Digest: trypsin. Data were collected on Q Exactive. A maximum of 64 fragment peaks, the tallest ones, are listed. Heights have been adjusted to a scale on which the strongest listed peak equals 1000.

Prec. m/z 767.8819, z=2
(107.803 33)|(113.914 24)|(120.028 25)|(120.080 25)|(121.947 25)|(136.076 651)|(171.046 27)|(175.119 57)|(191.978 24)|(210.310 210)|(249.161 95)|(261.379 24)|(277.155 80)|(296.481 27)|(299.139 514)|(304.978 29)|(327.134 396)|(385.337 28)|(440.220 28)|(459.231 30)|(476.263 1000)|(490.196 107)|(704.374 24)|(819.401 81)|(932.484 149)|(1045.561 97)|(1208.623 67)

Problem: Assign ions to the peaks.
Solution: [(476.26, "y4"), (136.08, "immonium Y"), (299.14, "a2"), (327.13, "b2"), (932.48, "y8"), (490.20, "b3"), (1045.56, "y9"), (249.16, "int YL-CO"), (819.40, "y7"), (277.16, "int YL"), (1208.62, "y10"), (175.12, "y1"), (459.23, "y4-NH3"), (440.22, "int YYL"), (120.08, "immonium F"), (704.37, "y6")]

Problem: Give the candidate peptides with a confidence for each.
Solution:
* YYYLIDLDPGFR	very high